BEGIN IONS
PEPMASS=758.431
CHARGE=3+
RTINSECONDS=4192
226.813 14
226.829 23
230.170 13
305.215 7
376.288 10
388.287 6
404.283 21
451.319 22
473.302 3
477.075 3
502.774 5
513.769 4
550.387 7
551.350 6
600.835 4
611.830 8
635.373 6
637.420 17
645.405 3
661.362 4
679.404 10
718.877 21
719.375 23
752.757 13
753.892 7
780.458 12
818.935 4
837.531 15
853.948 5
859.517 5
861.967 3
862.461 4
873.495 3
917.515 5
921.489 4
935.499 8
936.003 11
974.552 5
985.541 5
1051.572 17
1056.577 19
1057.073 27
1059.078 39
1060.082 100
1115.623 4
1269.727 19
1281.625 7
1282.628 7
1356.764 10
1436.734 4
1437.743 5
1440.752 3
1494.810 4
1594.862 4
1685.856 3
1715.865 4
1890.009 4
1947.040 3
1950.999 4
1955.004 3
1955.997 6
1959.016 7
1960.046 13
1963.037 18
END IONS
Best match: [TMTpro]-VFQTHSPVVDSISVK[TMTpro] + a sodium ion in place of a proton (+21.982 Da) (site open) 0.90
Neutral mass: 2272.271 Da
Fragment assignments:
y1 +K[TMTpro]	451.319
y2 +V	550.387
y3 +S	637.420
y5 +SI	837.531
y6 +D[Cation:Na]	974.552
y9 +PVV	1269.727
y9^2+	635.373
y10 +S	1356.764
y12 +TH	1594.862
y13^2+ +Q	861.967
y14^2+ +F	935.499
b1 +[TMTpro]-V	404.283
b2 +F	551.350
b3 +Q	679.404
b4 +T	780.458
b5 +H	917.515
b6^2+ +S	502.774
b8^2+ +PV	600.835
b10 +VD[Cation:Na]	1436.734
b10^2+	718.877
b12^2+ +SI	818.935
b13^2+ +S	862.461
y7-NH3	1056.577
b11-NH3^2+	753.892
b13-NH3^2+	853.948
a1	376.288
precursor-NH3^3+	752.757
intact tag	305.215
b10^2+ 13C	719.375
y14^2+ 13C	936.003
b10 13C	1437.743

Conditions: Enzymatic digestion was performed using trypsin. The instrument used was Orbitrap Fusion Lumos.